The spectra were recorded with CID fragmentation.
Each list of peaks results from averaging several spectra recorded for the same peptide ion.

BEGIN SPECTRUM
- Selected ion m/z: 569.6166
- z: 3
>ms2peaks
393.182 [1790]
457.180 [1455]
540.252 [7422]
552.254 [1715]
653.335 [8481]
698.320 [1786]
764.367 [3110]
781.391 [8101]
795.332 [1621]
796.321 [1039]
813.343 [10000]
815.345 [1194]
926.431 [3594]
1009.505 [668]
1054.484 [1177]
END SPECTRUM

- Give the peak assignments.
  b7: 813.343
y5: 653.335
y6: 781.391
y4: 540.252
b8: 926.431
y6-NH3: 764.367
y3: 393.182
b6: 698.320
b5-H2O: 552.254
b7-H2O: 795.332
b4: 457.180
b9: 1054.484
b7-NH3: 796.321
y8: 1009.505

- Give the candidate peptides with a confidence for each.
  * MHTSLQDLQLFMSR (prob. 98%)

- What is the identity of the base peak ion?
  Ion b7 is the peak at m/z 813.343: the first 7 residues (MHTSLQD), charge 1+.

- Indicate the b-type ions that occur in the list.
  b4, b6, b7, b8 and b9.

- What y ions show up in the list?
  y3, y4, y5, y6 and y8.